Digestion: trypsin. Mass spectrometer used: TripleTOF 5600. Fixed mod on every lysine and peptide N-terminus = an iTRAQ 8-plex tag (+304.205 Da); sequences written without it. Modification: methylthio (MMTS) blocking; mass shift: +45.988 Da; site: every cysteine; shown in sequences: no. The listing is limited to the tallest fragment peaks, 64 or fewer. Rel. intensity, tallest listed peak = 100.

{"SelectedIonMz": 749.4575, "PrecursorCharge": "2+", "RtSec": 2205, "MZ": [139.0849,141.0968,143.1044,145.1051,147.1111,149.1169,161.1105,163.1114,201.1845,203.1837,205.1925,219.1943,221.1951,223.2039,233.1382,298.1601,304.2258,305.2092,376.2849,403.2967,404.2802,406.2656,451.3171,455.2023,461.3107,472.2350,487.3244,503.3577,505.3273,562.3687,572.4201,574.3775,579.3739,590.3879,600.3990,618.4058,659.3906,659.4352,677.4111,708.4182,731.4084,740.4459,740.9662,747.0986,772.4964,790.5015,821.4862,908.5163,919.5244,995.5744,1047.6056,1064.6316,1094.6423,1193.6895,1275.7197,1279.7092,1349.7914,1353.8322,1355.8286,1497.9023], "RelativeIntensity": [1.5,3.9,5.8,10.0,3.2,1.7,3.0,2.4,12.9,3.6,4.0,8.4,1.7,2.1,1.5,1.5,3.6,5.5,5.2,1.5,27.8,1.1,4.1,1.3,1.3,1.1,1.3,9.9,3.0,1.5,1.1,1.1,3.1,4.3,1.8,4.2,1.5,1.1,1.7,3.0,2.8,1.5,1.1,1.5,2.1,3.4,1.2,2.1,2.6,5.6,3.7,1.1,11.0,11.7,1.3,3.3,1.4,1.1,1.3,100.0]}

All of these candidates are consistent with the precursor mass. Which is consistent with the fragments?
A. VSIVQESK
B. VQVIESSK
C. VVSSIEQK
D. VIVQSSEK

Option: C; peptide: VVSSIEQK. Count the b and y ions that match: 4 for A, 4 for B, 12 for C and 4 for D.

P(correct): 0.99
Interpreted peaks:
a1	376.2849
b1	404.2802
y1	451.3171
b2	503.3577
y2	579.3739
b3	590.3879
b4-H2O	659.3906
b4	677.4111
y3	708.4182
precursor-H2O++	740.4459
b5-H2O	772.4964
b5	790.5015
b6	919.5244
y6	995.5744
b7	1047.6056
y7	1094.6423
precursor	1497.9023